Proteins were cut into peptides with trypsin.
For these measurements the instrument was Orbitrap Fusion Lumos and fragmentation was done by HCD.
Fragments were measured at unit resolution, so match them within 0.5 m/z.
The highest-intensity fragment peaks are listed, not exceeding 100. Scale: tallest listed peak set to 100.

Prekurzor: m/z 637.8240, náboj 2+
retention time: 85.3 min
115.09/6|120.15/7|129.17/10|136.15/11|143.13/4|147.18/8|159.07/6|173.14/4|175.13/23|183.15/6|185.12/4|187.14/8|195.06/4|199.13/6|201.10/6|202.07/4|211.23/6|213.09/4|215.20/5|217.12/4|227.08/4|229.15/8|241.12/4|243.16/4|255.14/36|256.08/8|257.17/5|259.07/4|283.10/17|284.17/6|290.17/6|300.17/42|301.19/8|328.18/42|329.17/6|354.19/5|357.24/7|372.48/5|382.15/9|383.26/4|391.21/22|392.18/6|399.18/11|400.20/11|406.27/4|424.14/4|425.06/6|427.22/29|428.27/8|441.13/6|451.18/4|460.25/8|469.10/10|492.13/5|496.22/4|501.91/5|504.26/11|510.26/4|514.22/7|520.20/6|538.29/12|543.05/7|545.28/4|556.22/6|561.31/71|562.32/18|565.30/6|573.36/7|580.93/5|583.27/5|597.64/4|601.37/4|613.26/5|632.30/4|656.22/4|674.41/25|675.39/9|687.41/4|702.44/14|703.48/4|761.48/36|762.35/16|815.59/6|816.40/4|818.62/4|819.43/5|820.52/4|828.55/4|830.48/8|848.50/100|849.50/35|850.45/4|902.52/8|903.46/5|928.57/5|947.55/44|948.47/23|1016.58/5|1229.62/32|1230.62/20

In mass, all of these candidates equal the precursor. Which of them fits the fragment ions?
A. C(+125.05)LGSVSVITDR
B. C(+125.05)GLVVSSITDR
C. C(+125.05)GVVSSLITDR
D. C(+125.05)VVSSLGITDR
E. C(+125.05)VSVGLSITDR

D fits best.

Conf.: 99%
Peak identities:
| m/z | ion |
|---|---|
| 175.13 | y1 |
| 201.10 | a1 |
| 290.17 | y2 |
| 300.17 | a2 |
| 328.18 | b2 |
| 391.21 | y3 |
| 392.18 | y3 isotope |
| 399.18 | a3 |
| 427.22 | b3 |
| 428.27 | b3 isotope |
| 496.22 | b4-18 |
| 504.26 | y4 |
| 514.22 | b4 |
| 561.31 | y5 |
| 562.32 | y5 isotope |
| 583.27 | b5-18 |
| 601.37 | b5 |
| 674.41 | y6 |
| 675.39 | y6 isotope |
| 761.48 | y7 |
| 762.35 | y7 isotope |
| 830.48 | y8-18 |
| 848.50 | y8 |
| 849.50 | y8 isotope |
| 947.55 | y9 |
| 948.47 | y9 isotope |